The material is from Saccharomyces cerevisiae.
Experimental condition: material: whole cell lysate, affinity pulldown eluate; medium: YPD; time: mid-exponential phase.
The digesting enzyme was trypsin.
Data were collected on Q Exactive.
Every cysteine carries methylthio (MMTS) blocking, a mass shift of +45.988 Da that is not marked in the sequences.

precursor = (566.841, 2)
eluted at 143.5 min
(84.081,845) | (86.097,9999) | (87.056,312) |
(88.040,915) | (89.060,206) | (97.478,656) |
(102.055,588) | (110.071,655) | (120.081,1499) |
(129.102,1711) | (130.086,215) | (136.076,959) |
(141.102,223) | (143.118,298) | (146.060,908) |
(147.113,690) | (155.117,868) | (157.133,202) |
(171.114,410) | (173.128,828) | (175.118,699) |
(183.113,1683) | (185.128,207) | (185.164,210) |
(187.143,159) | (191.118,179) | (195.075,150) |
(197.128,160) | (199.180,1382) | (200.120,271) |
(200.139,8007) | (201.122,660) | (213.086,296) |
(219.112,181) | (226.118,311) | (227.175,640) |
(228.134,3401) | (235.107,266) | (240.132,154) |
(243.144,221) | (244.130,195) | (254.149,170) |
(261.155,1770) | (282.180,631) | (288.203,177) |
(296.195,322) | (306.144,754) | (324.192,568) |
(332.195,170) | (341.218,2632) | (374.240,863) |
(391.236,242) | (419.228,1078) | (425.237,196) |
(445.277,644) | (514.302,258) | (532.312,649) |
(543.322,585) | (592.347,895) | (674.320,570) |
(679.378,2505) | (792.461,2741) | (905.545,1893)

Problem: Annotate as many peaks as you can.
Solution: 84.081 K-NH3 immonium; 86.097 L/I immonium; 87.056 a1; 120.081 F immonium; 129.102 y1-H2O; 130.086 y1-NH3; 147.113 y1; 157.133 AL-CO internal; 173.128 LS-CO internal; 183.113 LS-H2O internal; 185.128 AL internal; 191.118 FA-CO internal; 199.180 LL-CO internal; 200.139 a2; 201.122 LS internal; 219.112 FA internal; 227.175 LL internal; 228.134 b2; 235.107 SF internal; 243.144 y2-H2O; 244.130 y2-NH3; 261.155 y2; 306.144 SFA internal; 324.192 b3-NH3; 332.195 FAL internal; 341.218 b3; 374.240 y3; 419.228 LSFA internal; 445.277 y4; 592.347 y5; 679.378 y6; 792.461 y7; 905.545 y8

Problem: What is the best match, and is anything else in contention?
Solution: NLLLSFALNK
Confidence: very strong

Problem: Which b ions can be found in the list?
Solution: b2 and b3.

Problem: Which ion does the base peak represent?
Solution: The peak at m/z 86.097 belongs to L/I immonium, i.e. the immonium ion of leucine or isoleucine.